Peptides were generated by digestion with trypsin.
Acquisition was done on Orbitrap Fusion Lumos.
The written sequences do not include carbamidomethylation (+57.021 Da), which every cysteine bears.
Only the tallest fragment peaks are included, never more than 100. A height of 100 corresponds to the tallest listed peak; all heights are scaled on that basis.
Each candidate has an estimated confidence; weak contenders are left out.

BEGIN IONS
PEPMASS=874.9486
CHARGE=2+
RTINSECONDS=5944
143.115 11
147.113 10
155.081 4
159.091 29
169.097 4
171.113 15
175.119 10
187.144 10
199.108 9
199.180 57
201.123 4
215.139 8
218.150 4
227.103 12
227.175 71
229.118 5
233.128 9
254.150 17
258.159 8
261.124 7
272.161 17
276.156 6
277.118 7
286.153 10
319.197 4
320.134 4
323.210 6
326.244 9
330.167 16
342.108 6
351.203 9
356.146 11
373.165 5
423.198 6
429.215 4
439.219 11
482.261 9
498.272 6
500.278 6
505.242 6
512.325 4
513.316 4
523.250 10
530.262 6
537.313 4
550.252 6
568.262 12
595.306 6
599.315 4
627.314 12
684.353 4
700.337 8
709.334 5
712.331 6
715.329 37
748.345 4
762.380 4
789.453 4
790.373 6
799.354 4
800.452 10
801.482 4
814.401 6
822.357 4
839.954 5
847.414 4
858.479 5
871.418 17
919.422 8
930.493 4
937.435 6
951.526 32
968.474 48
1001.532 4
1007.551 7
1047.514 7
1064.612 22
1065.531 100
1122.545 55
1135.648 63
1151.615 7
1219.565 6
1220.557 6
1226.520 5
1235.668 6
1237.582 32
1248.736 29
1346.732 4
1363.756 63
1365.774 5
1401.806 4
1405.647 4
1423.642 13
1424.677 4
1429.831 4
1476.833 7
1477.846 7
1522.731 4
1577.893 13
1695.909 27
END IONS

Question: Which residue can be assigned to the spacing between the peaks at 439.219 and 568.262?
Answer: Gap 129.043: glutamate (E), residue mass 129.043.

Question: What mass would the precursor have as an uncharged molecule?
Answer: It comes to 1747.883 Da, via (m/z − 1.00728) × 2.

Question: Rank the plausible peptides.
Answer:
  LIVWN[Deamidated]GPPGVFEYEK (0.99)

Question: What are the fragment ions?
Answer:
- 1065.531: y9
- 227.175: b2
- 199.180: a2
- 1122.545: y10
- 968.474: y8
- 715.329: y5
- 1237.582: y11
- 159.091: immonium W
- 871.418: y7
- 254.150: internal-PGV
- 1423.642: y12
- 627.314: internal-PPGVFE
- 568.262: y4
- 439.219: y3
- 286.153: internal-VW
- 147.113: y1
- 351.203: internal-PPGV
- 326.244: b3
- 258.159: internal-VW-CO
- 277.118: internal-FE
- 1047.514: y9-H2O
- 814.401: y6
- 1220.557: y11-NH3
- 550.252: y4-H2O
- 1219.565: y11-H2O
- 530.262: internal-PGVFE
- 712.331: y12++
- 498.272: internal-PPGVF
- 276.156: y2
- 155.081: internal-GP
- 512.325: b4
- 1405.647: y12-H2O
- 1522.731: y13

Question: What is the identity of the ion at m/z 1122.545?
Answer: Assignment for m/z 1122.545: y10, i.e. the last 10 residues (GPPGVFEYEK), charge 1+.

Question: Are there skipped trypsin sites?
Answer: No.

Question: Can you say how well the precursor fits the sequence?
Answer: The expected m/z is 874.9483, making the error +0.3 ppm.